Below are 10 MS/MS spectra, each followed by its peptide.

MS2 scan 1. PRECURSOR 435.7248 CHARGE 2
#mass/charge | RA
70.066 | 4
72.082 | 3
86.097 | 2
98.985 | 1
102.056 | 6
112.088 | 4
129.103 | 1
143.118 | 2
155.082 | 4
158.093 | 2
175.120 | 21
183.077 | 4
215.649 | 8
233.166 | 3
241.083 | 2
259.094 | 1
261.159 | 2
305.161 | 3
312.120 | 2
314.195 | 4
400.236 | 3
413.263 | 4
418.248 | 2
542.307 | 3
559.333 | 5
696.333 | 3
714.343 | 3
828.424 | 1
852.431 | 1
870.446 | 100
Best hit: (-17.03)-QAEEVRR
Probability: 95%
Labelled peaks:
870.446: p
175.120: y1
102.056: imm E
559.333: y4
112.088: imm R-NH3
155.082: a2
183.077: b2
314.195: y2-NH3
413.263: y3-NH3
542.307: y4-NH3
72.082: imm V
696.333: b6
312.120: b3
158.093: y1-NH3

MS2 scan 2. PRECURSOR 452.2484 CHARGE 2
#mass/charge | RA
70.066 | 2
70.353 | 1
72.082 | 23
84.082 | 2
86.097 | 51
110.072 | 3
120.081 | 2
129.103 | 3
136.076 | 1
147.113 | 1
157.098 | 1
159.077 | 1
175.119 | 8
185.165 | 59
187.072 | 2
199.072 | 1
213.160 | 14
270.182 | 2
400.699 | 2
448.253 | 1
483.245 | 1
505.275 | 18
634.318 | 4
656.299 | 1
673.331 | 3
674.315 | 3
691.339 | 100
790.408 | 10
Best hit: LVGEGSSVR
Probability: 99%
Labelled peaks:
691.339: y7
185.165: a2
86.097: imm L/I
72.082: imm V
505.275: y5
213.160: b2
790.408: y8
175.119: y1
634.318: y6
674.315: y7-NH3
673.331: y7-H2O
129.103: int. VG-CO
187.072: int. GE
270.182: b3
448.253: y4
157.098: int. VG
159.077: int. GE-CO

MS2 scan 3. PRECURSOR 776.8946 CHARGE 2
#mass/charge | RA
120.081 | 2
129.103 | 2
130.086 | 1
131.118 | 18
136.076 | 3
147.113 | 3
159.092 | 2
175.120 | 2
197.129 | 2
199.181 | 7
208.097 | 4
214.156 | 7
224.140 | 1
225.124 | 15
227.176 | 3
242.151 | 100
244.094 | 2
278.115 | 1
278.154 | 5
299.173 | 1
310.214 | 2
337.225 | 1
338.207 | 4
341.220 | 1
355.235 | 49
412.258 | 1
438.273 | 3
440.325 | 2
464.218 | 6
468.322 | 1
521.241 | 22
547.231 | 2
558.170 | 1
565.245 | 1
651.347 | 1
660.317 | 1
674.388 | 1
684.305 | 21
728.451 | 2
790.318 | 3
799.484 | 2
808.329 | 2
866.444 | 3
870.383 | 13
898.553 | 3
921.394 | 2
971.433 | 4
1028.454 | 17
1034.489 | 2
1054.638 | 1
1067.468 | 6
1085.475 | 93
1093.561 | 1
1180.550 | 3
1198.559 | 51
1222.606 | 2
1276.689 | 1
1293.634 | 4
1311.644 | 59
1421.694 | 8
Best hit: IQLIGGTWYGGEMK
Probability: 99%
Labelled peaks:
242.151: b2
1085.475: y10
1311.644: y12
1198.559: y11
355.235: b3
521.241: y5
684.305: y6
1028.454: y9
225.124: b2-NH3
870.383: y7
1421.694: y13-H2O
214.156: a2
199.181: int. LI-CO
1067.468: y10-H2O
464.218: y4
278.154: y2
971.433: y8
1293.634: y12-H2O
338.207: b3-NH3
136.076: imm Y
1180.550: y11-H2O
147.113: y1
227.176: int. LI
129.103: y1-H2O
440.325: a4
159.092: imm W
244.094: int. GGE
337.225: b3-H2O
278.115: int. YGG
412.258: int. QLIG
130.086: y1-NH3
468.322: b4
341.220: int. LIGG
224.140: b2-H2O

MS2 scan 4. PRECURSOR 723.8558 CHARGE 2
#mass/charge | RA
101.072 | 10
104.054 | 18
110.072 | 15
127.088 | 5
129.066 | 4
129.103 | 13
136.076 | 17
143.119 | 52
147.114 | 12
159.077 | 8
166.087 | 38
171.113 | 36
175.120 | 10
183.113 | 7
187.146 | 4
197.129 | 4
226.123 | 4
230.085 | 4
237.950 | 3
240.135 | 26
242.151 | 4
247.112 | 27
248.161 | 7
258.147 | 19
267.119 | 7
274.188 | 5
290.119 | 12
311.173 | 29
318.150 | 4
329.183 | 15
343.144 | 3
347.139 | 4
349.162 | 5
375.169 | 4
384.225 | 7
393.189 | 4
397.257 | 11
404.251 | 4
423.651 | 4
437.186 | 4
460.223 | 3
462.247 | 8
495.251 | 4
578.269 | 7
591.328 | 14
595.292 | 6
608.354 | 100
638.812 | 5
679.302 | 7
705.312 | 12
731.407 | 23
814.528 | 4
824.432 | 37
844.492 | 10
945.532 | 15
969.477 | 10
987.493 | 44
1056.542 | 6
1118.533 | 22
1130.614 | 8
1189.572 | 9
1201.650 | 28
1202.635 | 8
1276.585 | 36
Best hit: AVSAMYTDPNHLK
Probability: 99%
Labelled peaks:
608.354: y5
143.119: a2
987.493: y8
824.432: y7
171.113: b2
311.173: b4-H2O
240.135: b3-H2O
1118.533: y9
258.147: b3
104.054: imm M
136.076: imm Y
110.072: imm H
329.183: b4
591.328: y5-NH3
129.103: y1-H2O
290.119: int. SAM
147.114: y1
397.257: y3
969.477: y8-H2O
1189.572: y10
159.077: int. SA
462.247: int. PNHL
595.292: y10(2+)
349.162: int. PNH
638.812: y11(2+)
460.223: b5

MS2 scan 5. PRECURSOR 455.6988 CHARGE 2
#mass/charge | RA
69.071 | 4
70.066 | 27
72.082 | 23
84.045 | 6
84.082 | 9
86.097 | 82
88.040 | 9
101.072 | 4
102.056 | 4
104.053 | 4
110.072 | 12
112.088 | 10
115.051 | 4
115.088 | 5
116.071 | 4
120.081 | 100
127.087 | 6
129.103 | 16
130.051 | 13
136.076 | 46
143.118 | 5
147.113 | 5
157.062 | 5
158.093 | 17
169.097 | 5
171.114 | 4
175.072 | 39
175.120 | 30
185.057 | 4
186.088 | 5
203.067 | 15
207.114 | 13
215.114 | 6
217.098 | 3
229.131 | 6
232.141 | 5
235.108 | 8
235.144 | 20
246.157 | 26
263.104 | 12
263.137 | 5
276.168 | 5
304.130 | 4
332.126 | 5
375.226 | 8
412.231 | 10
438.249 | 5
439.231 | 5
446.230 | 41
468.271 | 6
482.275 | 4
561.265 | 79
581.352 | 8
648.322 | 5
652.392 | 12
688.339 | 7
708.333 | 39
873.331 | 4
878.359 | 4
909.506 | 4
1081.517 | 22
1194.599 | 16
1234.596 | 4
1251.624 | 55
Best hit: DSFDAEAR
Probability: 99%
Labelled peaks:
120.081: imm F
561.265: y5
708.333: y6
175.072: a2
175.120: y1
246.157: y2
158.093: y1-NH3
203.067: b2
207.114: int. SF-CO
263.104: int. FD
112.088: imm R-NH3
88.040: a1
235.108: int. SF
229.131: y2-NH3
84.045: imm E-H2O
332.126: b3-H2O
102.056: imm E
185.057: b2-H2O
217.098: int. SF-H2O

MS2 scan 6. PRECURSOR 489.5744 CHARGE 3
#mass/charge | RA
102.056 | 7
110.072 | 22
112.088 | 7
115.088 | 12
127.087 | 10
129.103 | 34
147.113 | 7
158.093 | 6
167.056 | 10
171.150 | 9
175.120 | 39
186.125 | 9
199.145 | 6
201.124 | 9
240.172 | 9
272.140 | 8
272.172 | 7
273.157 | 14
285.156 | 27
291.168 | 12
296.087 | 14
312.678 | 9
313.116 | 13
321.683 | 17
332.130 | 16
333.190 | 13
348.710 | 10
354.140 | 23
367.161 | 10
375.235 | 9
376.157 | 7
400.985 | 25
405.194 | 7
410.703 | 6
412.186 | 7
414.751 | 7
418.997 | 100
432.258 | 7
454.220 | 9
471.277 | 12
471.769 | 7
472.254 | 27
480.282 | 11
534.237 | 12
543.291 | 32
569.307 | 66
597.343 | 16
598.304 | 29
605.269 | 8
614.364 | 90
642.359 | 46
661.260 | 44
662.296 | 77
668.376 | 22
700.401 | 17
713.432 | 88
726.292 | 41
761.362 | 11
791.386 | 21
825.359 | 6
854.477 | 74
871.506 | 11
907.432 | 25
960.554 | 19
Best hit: RKEEVVGAEM(+15.99)M(+15.99)R
Probability: 90%
Labelled peaks:
614.364: a5
662.296: y6-CH4SO
642.359: b5
726.292: y6
175.120: y1
543.291: b4
321.683: b5(2+)
534.237: y4-CH4SO
761.362: y7-CH4SO
312.678: b5-H2O(2+)
605.269: y5-CH4SO
102.056: imm E
112.088: imm R-NH3
405.194: y3-CH4SO
825.359: y7
158.093: y1-NH3

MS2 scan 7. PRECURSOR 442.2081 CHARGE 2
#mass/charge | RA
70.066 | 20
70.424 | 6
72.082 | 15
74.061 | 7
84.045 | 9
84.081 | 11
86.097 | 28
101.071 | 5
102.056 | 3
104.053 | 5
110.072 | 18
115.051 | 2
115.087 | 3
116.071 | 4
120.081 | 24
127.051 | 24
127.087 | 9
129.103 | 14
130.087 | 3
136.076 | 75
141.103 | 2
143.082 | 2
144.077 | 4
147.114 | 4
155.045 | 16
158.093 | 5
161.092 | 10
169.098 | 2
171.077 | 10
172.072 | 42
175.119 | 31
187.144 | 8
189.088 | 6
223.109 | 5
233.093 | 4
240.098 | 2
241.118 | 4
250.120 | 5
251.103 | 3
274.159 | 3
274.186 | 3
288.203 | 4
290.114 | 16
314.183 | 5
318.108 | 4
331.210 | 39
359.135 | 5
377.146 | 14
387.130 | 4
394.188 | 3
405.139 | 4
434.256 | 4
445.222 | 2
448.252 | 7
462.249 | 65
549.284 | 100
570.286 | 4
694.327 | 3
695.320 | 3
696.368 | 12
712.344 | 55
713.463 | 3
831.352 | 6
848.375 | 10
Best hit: GNYSMGVR
Probability: 99%
Labelled peaks:
549.284: y5
136.076: imm Y
462.249: y4
712.344: y6
172.072: b2
331.210: y3
175.119: y1
155.045: b2-NH3
72.082: imm V
314.183: y3-NH3
104.053: imm M
158.093: y1-NH3
223.109: int. YS-CO
144.077: a2
405.139: b4-NH3
318.108: b3-NH3
233.093: int. YS-H2O
695.320: y6-NH3
251.103: int. YS
274.186: y2
445.222: y4-NH3

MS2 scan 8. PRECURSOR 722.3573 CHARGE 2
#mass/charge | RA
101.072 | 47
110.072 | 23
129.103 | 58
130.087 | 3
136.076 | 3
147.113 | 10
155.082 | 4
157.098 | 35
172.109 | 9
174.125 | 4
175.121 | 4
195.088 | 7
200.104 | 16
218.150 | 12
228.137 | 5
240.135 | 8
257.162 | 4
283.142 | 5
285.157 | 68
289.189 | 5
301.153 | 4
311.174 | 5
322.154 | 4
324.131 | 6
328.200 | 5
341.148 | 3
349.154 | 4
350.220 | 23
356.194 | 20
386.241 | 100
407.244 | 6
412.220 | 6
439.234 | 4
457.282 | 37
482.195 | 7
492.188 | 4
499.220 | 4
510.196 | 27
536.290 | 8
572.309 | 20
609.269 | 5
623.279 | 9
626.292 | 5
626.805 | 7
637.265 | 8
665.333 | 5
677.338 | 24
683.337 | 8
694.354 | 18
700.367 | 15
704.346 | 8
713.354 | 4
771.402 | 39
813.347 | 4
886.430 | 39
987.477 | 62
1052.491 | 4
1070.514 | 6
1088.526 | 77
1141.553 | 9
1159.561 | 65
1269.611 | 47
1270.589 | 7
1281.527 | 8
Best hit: GVQATTDAQDAPAAK
Probability: 99%
Labelled peaks:
386.241: y4
1088.526: y11
285.157: b3
1159.561: y12
987.477: y10
129.103: a2
101.072: imm Q
1269.611: y13-H2O
771.402: y8
886.430: y9
457.282: y5
157.098: b2
572.309: y6
356.194: b4
200.104: int. QA
700.367: y7
218.150: y2
147.113: y1
172.109: int. QA-CO
1141.553: y12-H2O
683.337: y7-NH3
240.135: int. APA
1270.589: y13-NH3
1070.514: y11-H2O
289.189: y3
311.174: int. APAA
228.137: int. VQ
283.142: int. QAT-H2O
328.200: a4
439.234: b5-H2O
301.153: int. QAT
257.162: a3
713.354: p-H2O(2+)
130.087: y1-NH3

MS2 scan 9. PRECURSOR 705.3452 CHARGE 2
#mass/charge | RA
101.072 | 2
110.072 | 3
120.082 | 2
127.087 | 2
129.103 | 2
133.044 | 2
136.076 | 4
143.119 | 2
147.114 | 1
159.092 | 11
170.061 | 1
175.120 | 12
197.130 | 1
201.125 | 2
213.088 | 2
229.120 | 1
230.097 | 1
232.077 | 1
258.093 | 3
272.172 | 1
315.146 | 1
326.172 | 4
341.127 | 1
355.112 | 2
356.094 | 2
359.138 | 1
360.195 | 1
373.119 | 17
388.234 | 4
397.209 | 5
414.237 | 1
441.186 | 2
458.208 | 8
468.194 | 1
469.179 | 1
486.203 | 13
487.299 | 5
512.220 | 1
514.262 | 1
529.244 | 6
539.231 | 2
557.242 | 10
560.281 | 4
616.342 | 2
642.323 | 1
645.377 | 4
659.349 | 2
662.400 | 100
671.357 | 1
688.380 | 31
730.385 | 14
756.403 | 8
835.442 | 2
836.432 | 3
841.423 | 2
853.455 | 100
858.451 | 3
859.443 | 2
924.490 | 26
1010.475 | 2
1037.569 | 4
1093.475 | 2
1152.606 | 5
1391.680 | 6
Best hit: C(+57.02)PDLAPPVGQAER
Probability: 99%
Labelled peaks:
853.455: y8
924.490: y9
373.119: b3
486.203: b4
175.120: y1
557.242: b5
756.403: y7
458.208: a4
529.244: a5
1152.606: y11
397.209: int. PDLA
326.172: int. PDL
1037.569: y10
560.281: y5
836.432: y8-NH3
258.093: b2
133.044: a1
355.112: b3-H2O
213.088: int. PD
539.231: b5-H2O
835.442: y8-H2O
201.125: int. DL-CO
659.349: y6
101.072: imm Q
229.120: int. DL
230.097: a2
468.194: b4-H2O
197.130: int. PV
642.323: y6-NH3

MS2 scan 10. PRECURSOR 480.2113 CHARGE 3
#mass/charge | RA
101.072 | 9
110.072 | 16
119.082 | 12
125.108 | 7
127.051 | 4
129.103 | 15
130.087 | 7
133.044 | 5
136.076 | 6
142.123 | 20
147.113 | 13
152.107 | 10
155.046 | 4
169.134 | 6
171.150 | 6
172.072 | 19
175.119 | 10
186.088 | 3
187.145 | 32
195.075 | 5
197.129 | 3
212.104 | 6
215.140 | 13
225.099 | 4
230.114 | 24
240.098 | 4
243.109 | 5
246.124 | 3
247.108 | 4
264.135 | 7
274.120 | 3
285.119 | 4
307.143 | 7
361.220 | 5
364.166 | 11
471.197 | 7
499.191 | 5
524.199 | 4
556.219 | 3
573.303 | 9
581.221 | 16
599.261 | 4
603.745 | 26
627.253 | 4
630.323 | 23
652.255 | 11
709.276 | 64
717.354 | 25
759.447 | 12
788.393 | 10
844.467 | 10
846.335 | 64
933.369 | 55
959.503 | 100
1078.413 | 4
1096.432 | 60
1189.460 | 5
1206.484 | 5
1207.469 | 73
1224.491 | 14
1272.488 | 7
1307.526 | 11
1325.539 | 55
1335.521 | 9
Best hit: LTQYSHGAGC(+57.02)GC(+57.02)K
Probability: 99%
Labelled peaks:
1207.469: y11-NH3
846.335: y8
709.276: y7
1096.432: y10
1325.539: y12
933.369: y9
187.145: a2
603.745: y11-H2O(2+)
230.114: int. TQ
581.221: y5
110.072: imm H
129.103: y1-H2O
1224.491: y11
147.113: y1
215.140: b2
652.255: y6
1307.526: y12-H2O
364.166: y3
101.072: imm Q
130.087: y1-NH3
307.143: y2
212.104: int. TQ-H2O
136.076: imm Y
133.044: imm C(cam)
1206.484: y11-H2O
225.099: int. SH
524.199: y4
1078.413: y10-H2O
186.088: int. GAG
197.129: b2-H2O

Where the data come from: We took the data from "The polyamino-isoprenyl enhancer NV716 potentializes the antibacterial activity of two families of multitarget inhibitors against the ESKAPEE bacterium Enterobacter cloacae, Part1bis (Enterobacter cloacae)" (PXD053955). Organism of origin: Enterobacter cloacae. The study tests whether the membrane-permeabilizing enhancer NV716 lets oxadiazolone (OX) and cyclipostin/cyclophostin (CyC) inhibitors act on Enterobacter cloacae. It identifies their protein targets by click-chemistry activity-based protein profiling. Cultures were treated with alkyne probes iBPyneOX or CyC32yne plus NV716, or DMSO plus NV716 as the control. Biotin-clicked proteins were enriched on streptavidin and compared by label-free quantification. Enzyme used for proteolysis: trypsin. The experiment used Q Exactive Plus as its mass spectrometer. Charge deconvolution was applied to those fragments whose charge was readable.